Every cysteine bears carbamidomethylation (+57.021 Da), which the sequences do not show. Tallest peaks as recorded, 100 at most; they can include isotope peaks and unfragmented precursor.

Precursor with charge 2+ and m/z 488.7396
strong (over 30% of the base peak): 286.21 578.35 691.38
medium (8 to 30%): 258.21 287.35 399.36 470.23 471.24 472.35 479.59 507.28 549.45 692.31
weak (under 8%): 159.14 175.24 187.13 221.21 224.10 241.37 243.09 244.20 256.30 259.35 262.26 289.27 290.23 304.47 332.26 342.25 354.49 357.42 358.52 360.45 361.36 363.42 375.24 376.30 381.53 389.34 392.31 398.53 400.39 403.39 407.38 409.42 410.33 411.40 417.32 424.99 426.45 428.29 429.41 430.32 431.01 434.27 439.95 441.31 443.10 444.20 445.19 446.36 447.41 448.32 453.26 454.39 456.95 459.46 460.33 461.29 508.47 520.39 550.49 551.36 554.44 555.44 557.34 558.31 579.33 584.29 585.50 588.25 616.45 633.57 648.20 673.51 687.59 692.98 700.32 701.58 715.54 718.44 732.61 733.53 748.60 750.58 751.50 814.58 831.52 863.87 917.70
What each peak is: y(1) = 175.24 | a(2) = 258.21 | b(2) = 286.21 | y(3)-NH3 = 375.24 | y(3) = 392.31 | b(3) = 399.36 | b(3) 13C = 400.39 | b(4) = 470.23 | parent-H2O^2+ = 479.59 | y(4) = 507.28 | y(4) 13C = 508.47 | y(5) = 578.35 | y(5) 13C = 579.33 | b(5) = 585.50 | y(6) = 691.38 | y(6) 13C = 692.31
Top candidate: VWLADCGR
Conf.: 95%
Mass error: +5.1 ppm
Intensity explained: 54%
Bond coverage: 5 of 7
Source protein: RING finger protein 17 (A0A8R2AQT8)
Location: 806-813
Residues the ladder does not order: V1-W2, C6-G7

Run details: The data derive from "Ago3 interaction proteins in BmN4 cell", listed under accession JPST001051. Sample species: Bombyx mori. Sample details: strain: BmN4; material: cell lysate; extract: anti-Ago3 immunoprecipitate. Enzymatic digestion was performed using trypsin. The instrument in this experiment was LTQ Orbitrap Velos; ions were fragmented by CID. Fragments were measured at unit resolution, so match them within 0.5 m/z.